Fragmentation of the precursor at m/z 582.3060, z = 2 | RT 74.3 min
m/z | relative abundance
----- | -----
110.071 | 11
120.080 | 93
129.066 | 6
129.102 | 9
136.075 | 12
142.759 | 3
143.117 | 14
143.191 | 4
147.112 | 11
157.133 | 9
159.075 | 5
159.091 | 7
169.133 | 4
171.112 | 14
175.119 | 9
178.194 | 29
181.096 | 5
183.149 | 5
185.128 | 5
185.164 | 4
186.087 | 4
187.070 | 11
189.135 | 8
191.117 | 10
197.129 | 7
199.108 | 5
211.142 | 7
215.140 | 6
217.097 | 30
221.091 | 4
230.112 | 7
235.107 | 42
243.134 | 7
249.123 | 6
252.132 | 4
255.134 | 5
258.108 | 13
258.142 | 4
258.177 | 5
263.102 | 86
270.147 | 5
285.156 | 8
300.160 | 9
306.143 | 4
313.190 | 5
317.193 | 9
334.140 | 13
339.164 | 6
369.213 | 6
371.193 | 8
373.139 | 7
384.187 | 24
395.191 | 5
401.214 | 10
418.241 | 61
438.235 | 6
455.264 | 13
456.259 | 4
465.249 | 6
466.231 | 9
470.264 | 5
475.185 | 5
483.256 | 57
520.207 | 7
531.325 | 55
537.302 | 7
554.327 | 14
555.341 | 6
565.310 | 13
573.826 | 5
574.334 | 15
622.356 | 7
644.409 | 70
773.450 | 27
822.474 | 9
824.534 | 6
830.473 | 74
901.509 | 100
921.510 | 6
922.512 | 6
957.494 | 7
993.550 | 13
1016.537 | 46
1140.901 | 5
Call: FDAGELITQR(me) [probable]
Modifications: methylation on R10 | Calculated monoisotopic mass: 1162.5982 Da | Mass error: -0.7 ppm | Matched intensity: 59% | Bonds covered: 9 of 9 | From protein: Prohibitin 1 (PHB1, P35232) | Residues: 134-143 | Organism: Homo sapiens | Neutral mass: 1162.597 Da | Order not fixed by the main ion series: none
Fragment matches:
120.08	imm. F
129.07	int(AG)
159.08	int(DA-CO)
187.07	int(DA)
189.14	y1
197.13	int(IT-H2O)
215.14	int(IT)
230.11	int(TQ)
235.11	a2
243.13	int(EL)
258.11	int(AGE)
263.10	b2
306.14	a3
317.19	y2
334.14	b3
371.19	int(AGEL)
401.21	y3-NH3
418.24	y3
520.21	b5
531.33	y4
644.41	y5
773.45	y6
830.47	y7
901.51	y8
1016.54	y9

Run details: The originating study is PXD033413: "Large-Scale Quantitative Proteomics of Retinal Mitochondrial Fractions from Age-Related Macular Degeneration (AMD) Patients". Organism of origin: Homo sapiens. Recorded for this sample: material: retinal pigment epithelium, organelle-enriched fraction; clinical group: early AMD (Minnesota Grading System stage 2). The digestion used trypsin. Measured on Orbitrap Fusion Lumos.